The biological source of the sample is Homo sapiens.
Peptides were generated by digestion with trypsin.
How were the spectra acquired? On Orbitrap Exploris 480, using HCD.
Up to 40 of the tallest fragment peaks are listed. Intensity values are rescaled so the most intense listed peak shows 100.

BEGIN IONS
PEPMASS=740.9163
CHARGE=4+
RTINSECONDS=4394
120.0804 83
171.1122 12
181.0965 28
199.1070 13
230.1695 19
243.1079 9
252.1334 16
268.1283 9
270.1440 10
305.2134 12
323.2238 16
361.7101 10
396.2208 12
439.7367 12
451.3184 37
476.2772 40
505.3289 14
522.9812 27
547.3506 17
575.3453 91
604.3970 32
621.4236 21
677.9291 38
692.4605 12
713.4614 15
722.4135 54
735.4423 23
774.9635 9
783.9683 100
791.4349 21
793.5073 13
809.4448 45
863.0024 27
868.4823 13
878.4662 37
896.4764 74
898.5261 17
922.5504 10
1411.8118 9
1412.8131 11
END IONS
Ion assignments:
mz,ion
783.9683,y9^2
575.3453,b3
120.0804,imm. F
896.4764,b6
722.4135,b4
809.4448,b5
476.2772,b2
677.9291,y7^2
878.4662,b6-H2O
451.3184,y1
604.3970,y3-NH3
181.0965,PT-H2O internal
522.9812,y9^3
863.0024,y11^2
735.4423,y8^2
621.4236,y3
791.4349,b5-H2O
898.5261,y12^2
547.3506,a3
252.1334,PTA-H2O internal
793.5073,y5
199.1070,PT internal
868.4823,a6
692.4605,y4
305.2134,whole tag
171.1122,GL internal
270.1440,PTA internal
922.5504,y6
774.9635,y9-H2O^2
Call: [TMTpro]-GNVFSSPTAAGTPN[Deamidated]K[TMTpro]ETAGLK[TMTpro], firm
PTMs: a TMTpro tag on the N-terminus, deamidation on N14, a TMTpro tag on K15 and a TMTpro tag on K21
Elemental formula: C112[13C]21H217N27[15N]6O41
Theoretical neutral mass: 2959.6436 Da
Precursor error: -2.5 ppm
Intensity explained: 87%
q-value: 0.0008
Protein match: Caldesmon (CALD1, Q05682)
Position in protein: 719-739
Organism: Homo sapiens
Residues the ladder does not order: G1-N2, P7-A9, G11-T12, G19-L20